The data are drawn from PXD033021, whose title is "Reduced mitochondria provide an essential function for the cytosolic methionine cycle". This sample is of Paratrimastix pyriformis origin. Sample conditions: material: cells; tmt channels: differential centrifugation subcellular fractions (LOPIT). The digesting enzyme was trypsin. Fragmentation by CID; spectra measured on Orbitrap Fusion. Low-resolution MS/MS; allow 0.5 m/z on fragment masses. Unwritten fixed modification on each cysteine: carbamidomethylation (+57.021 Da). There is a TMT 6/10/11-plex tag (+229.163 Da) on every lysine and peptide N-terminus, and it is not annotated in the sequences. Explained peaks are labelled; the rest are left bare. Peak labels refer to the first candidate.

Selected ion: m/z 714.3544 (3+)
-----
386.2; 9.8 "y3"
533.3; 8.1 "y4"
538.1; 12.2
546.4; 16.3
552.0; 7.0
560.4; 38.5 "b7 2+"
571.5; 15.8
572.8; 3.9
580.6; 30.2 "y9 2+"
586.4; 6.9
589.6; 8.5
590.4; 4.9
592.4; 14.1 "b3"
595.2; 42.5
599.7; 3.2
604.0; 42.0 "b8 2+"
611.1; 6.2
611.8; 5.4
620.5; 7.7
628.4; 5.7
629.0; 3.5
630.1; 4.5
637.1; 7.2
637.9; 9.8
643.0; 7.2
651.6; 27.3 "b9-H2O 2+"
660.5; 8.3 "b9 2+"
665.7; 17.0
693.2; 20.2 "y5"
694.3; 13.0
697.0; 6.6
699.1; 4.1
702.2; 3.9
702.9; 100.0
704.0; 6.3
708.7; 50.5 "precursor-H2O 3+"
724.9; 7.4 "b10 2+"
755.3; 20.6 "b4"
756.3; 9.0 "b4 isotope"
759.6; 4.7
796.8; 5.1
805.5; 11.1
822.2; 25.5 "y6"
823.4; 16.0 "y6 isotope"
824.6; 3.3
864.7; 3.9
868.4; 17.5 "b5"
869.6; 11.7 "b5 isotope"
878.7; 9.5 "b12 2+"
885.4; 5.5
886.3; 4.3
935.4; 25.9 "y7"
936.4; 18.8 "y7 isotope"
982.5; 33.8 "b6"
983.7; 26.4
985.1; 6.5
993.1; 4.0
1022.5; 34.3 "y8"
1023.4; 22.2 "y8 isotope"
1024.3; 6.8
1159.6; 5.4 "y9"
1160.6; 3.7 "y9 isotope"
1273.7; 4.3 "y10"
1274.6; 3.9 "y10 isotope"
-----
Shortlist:
1. AYQYLNHSIECFPNR	99%
Mods: only the fixed ones; Molecular formula: C93[13C]4H142N25[15N]O27S; Calculated monoisotopic mass: 2140.0363 Da; Mass error: +2.4 ppm